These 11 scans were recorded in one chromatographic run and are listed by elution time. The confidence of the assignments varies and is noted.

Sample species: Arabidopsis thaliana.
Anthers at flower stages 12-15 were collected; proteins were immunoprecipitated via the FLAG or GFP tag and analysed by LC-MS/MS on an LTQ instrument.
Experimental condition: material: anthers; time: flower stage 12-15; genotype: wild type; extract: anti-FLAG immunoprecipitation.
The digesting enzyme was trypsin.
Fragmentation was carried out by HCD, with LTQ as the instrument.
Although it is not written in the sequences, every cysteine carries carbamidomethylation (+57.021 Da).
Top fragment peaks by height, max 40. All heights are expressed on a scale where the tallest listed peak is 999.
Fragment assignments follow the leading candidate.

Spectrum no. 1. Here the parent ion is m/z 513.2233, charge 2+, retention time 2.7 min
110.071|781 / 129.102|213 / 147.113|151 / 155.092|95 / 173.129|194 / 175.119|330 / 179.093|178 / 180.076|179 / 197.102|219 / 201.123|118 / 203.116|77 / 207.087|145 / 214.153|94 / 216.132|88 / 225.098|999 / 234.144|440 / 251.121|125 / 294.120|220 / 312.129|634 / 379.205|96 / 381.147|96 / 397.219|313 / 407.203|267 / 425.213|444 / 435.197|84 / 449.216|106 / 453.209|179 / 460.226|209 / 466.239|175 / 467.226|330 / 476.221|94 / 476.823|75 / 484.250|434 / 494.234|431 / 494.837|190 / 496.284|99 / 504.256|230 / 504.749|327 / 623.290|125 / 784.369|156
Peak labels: 175.119 y_1+; 460.226 y_6+; 623.290 y_7+
Peptide matches:
1. SGGGGSYGGGGGR: more likely than not

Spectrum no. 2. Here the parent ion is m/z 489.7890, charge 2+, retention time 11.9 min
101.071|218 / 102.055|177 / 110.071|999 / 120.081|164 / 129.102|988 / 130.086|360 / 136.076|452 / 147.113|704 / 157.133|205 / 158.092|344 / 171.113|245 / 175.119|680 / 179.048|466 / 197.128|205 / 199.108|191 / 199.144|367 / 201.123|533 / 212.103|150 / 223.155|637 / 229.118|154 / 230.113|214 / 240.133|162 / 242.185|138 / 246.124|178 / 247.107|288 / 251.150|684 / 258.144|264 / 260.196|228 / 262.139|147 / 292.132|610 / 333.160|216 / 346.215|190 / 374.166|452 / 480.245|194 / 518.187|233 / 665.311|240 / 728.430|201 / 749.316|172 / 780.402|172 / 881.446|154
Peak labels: 110.071 Imm-H; 223.155 a_2+; 251.150 b_2+; 374.166 y_4+; 728.430 y_7+
Peptide matches:
1. HLILKPNGS: less likely
2. KETGFVGLK: less likely
The fragments do not clearly separate these candidates.

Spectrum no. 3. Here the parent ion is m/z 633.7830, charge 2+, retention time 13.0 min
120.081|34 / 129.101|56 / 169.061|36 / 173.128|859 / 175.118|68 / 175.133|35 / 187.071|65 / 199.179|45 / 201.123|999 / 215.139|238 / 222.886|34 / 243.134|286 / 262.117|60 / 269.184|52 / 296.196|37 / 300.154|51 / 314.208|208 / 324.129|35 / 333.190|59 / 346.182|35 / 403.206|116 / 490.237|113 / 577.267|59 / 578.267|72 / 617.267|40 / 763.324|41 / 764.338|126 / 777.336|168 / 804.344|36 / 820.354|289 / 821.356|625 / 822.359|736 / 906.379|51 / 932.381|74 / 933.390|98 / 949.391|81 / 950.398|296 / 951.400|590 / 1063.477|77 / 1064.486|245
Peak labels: 120.081 Imm-F; 175.118 y_1+; 262.117 b_3+; 490.237 b_5+; 777.336 y_7+; 906.379 y_8+
Peptide matches:
1. FGGVEPSDSESR: about even

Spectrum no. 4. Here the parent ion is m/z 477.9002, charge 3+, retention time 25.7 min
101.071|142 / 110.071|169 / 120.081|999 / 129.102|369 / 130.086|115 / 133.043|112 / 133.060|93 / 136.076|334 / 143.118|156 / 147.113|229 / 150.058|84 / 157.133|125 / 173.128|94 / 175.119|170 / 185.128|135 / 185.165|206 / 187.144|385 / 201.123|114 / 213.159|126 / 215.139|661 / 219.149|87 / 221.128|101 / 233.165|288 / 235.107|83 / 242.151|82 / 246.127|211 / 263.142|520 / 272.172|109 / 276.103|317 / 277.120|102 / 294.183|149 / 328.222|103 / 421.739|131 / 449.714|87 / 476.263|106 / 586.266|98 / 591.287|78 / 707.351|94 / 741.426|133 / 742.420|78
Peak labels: 110.071 Imm-H; 120.081 Imm-F; 133.043 Imm-C(cam); 233.165 a_2+; 276.103 y_2+; 449.714 y_8++; 586.266 y_10++
Peptide matches:
1. LFCISGHVNKPC: about even
2. VLASYCFDESIK: less likely
The fragments do not clearly separate these candidates.

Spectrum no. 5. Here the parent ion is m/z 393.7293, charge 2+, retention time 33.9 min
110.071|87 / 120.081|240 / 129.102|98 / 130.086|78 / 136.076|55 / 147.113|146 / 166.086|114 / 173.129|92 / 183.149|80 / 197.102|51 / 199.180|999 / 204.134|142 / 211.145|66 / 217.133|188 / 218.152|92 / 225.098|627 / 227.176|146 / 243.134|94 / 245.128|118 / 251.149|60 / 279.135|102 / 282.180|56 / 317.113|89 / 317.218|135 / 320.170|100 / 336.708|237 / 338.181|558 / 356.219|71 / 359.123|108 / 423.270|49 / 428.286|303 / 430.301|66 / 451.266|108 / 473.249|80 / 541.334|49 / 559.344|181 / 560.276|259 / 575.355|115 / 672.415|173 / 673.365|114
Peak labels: 110.071 Imm-H; 120.081 Imm-F; 166.086 y_1+; 199.180 a_2+; 217.133 b_4-H2O++; 227.176 b_2+; 320.170 internal ISH-H2O; 338.181 internal ISH; 423.270 a_4+; 451.266 b_4+; 473.249 y_4+; 560.276 y_5+; 673.365 y_6+
Peptide matches:
1. LISHLGF: highly likely
Modified residues: none | Chemical formula: C38H59N9O9 | Calculated monoisotopic mass: 785.4436 Da | Order not shown by the fragments: L5-G6

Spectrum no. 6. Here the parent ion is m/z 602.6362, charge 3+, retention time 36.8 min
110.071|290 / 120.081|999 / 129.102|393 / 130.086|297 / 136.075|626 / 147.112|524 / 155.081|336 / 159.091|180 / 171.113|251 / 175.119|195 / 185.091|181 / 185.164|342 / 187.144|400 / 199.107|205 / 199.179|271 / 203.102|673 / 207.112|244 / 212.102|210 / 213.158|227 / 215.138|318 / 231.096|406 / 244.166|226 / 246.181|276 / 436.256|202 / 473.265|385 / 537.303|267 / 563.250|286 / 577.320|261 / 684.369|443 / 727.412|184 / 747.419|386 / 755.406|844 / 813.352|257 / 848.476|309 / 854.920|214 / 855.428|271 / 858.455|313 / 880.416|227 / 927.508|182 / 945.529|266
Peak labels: 110.071 Imm-H; 129.102 y_1-H2O+; 130.086 y_1-NH3+; 136.075 Imm-Y; 147.112 y_1+; 155.081 b_2+; 159.091 Imm-W; 212.102 b_3+; 854.920 y_15++; 855.428 y_15++ isotope
Peptide matches:
1. PGGPGSIVHWHLEYEK: about even

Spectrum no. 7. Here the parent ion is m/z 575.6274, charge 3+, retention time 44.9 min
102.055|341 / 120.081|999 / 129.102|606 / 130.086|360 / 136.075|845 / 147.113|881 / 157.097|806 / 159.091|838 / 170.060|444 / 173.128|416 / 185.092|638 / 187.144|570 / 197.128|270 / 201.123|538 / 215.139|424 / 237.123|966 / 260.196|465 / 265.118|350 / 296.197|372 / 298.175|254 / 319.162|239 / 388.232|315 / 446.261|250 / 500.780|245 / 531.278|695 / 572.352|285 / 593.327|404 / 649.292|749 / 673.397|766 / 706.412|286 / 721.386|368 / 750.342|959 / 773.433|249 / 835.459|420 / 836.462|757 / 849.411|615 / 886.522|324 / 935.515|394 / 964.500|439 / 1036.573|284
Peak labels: 102.055 Imm-E; 129.102 y_1-H2O+; 130.086 y_1-NH3+; 147.113 y_1+; 159.091 Imm-W; 260.196 y_2+; 446.261 y_4+; 773.433 y_7+
Peptide matches:
1. WGLVEGGHDIDVADLK as its M+1 isotope: highly likely
Modified residues: none | Chemical formula: C77H118N20O25 | Calculated monoisotopic mass: 1722.8577 Da | Order not shown by the fragments: W1-D9, I10-V12, A13-D14

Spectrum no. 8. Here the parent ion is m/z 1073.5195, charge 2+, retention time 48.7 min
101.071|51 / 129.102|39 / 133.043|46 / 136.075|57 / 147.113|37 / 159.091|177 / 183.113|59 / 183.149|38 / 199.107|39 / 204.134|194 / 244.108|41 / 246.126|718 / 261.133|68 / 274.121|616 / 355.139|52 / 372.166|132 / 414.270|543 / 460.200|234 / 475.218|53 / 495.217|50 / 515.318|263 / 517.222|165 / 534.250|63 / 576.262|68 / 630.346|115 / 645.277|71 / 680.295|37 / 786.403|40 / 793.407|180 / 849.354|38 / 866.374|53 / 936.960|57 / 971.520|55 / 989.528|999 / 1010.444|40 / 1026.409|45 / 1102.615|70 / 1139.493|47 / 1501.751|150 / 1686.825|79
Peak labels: 101.071 Imm-Q; 129.102 y_1-H2O+; 133.043 a_1+; 136.075 Imm-Y; 147.113 y_1+; 159.091 Imm-W; 199.107 internal TP; 204.134 y_2+; 244.108 internal WG; 246.126 a_2+; 274.121 b_2+; 372.166 internal WGQ; 414.270 y_4+; 460.200 b_3+; 475.218 internal PVYD; 515.318 y_5+; 517.222 b_4+; 576.262 internal PVYDT; 630.346 y_6+; 645.277 b_5+; 793.407 y_7+; 936.960 y_18++; 971.520 y_9-H2O+; 989.528 y_9+; 1026.409 b_10-H2O+; 1102.615 y_10+; 1139.493 b_11-H2O+; 1501.751 y_15+; 1686.825 y_17+
Peptide matches:
1. CIWGQGD[-18.0106]GSTIPVYDTPIGK: about even
2. CIWGQGDGS[-18.0106]TIPVYDTPIGK: less likely
3. CIWGQGDGST[-18.0106]IPVYDTPIGK: less likely
The peaks do not settle the modification site.

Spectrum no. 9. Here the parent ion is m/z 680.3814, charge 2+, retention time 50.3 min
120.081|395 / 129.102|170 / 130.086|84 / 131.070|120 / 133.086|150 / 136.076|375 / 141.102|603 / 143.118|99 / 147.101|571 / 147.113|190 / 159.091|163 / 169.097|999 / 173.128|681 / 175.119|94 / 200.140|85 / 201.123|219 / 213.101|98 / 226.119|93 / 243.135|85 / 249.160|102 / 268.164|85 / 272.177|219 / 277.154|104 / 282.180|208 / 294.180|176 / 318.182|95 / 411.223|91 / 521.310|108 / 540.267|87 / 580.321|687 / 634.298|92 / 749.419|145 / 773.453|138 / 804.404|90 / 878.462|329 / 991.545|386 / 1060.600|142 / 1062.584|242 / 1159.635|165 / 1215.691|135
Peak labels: 120.081 Imm-F; 129.102 y_1-H2O+; 130.086 y_1-NH3+; 141.102 internal PA-CO; 147.113 y_1+; 169.097 internal PA; 173.128 a_2+; 201.123 b_2+; 243.135 internal IE; 277.154 y_2-NH3+; 282.180 internal IPA; 294.180 y_2+; 411.223 internal PAIE; 521.310 y_4+; 540.267 internal PAIEE; 580.321 y_10++; 749.419 y_6+; 878.462 y_7+; 991.545 y_8+; 1062.584 y_9+; 1159.635 y_10+
Peptide matches:
1. SIPAIEEVNIFK: almost certain
Modified residues: none | Chemical formula: C63H102N14O19 | Calculated monoisotopic mass: 1358.7446 Da | Order not shown by the fragments: S1-I2, E7-V8, N9-I10

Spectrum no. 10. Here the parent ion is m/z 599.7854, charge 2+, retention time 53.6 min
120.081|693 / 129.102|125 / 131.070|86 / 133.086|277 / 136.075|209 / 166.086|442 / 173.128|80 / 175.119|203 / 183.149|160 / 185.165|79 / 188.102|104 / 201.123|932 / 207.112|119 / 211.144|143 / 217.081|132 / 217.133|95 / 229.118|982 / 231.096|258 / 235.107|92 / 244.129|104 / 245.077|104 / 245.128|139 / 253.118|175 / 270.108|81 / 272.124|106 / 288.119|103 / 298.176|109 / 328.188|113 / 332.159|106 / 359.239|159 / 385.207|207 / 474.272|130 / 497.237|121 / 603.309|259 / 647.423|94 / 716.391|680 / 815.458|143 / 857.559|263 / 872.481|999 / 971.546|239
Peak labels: 120.081 Imm-F; 166.086 y_1+; 217.081 a_2+; 235.107 y_2-H2O+; 245.077 b_2+; 253.118 y_2+; 497.237 y_4+
Peptide matches:
1. DESGILSPFSF: more likely than not

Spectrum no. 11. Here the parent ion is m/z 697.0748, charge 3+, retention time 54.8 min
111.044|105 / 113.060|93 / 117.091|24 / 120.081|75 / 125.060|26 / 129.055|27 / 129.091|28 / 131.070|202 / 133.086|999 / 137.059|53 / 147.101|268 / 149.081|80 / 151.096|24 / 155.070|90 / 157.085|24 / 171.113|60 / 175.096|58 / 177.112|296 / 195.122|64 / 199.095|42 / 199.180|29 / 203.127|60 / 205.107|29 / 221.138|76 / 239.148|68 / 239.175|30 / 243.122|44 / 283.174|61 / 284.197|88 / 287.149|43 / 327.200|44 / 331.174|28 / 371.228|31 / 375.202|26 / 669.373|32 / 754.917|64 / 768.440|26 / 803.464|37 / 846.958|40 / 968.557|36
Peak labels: 120.081 Imm-F; 171.113 b_2+; 284.197 b_3+; 754.917 y_14++; 803.464 y_7+; 846.958 y_16++
Peptide matches:
1. VAIIPSPGMGHLIPLVEFAK: about even